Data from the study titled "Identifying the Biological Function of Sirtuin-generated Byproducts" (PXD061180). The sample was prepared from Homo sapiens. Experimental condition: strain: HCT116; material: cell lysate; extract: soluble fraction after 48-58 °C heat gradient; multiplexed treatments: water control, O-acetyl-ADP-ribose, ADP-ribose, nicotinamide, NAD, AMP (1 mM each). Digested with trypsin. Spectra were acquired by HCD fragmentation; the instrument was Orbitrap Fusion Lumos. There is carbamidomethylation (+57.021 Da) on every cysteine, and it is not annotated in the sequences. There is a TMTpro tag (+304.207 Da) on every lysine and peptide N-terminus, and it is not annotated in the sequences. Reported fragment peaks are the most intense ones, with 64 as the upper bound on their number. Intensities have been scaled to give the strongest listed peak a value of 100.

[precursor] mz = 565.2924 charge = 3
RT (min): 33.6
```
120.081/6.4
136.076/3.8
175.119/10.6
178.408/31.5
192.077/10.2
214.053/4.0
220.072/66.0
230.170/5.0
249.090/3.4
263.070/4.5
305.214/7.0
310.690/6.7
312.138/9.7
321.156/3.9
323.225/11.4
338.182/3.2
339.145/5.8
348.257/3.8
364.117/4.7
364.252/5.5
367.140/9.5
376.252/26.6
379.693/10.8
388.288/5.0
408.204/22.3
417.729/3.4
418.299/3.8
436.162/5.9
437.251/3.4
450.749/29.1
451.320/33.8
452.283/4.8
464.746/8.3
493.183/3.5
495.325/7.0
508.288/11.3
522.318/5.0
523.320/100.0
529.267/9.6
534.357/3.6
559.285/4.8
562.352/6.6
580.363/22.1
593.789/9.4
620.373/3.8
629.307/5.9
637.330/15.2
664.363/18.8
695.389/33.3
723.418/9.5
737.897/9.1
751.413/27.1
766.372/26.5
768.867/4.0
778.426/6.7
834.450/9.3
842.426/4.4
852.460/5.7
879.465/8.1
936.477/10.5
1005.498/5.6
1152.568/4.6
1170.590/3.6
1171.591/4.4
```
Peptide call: AFPMTM(+15.99)DEK (confidence 90%)
Modified residues: oxidation on M6 | Monoisotopic mass: 1692.8712 Da | Precursor error: -9.3 ppm | Share of listed intensity explained: 41% | Bonds covered: 8 of 8 | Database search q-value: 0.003 | Source protein: Cullin-3 (CUL3, Q13618) | Taxon: Homo sapiens | Measured neutral mass: 1692.855 Da
Assignments:
```
120.081/6.4 F immonium
136.076/3.8 ?
175.119/10.6 ?
178.408/31.5 ?
192.077/10.2 ?
214.053/4.0 ?
220.072/66.0 ?
230.170/5.0 ?
249.090/3.4 ?
263.070/4.5 ?
305.214/7.0 intact tag
310.690/6.7 ?
312.138/9.7 ?
321.156/3.9 ?
323.225/11.4 ?
338.182/3.2 ?
339.145/5.8 ?
348.257/3.8 a1
364.117/4.7 internal TM(+15.99)D
364.252/5.5 ?
367.140/9.5 ?
376.252/26.6 b1
379.693/10.8 ?
388.288/5.0 ?
408.204/22.3 ?
417.729/3.4 ?
418.299/3.8 ?
436.162/5.9 ?
437.251/3.4 ?
450.749/29.1 ?
451.320/33.8 y1
452.283/4.8 ?
464.746/8.3 ?
493.183/3.5 ?
495.325/7.0 a2
508.288/11.3 ?
522.318/5.0 ?
523.320/100.0 b2
529.267/9.6 ?
534.357/3.6 ?
559.285/4.8 ?
562.352/6.6 y2-18
580.363/22.1 y2
593.789/9.4 ?
620.373/3.8 b3
629.307/5.9 ?
637.330/15.2 ?
664.363/18.8 ?
695.389/33.3 y3
723.418/9.5 a4
737.897/9.1 ?
751.413/27.1 b4
766.372/26.5 ?
768.867/4.0 ?
778.426/6.7 y4-64
834.450/9.3 b5-18
842.426/4.4 y4
852.460/5.7 b5
879.465/8.1 ?
936.477/10.5 ?
1005.498/5.6 ?
1152.568/4.6 ?
1170.590/3.6 ?
1171.591/4.4 ?
```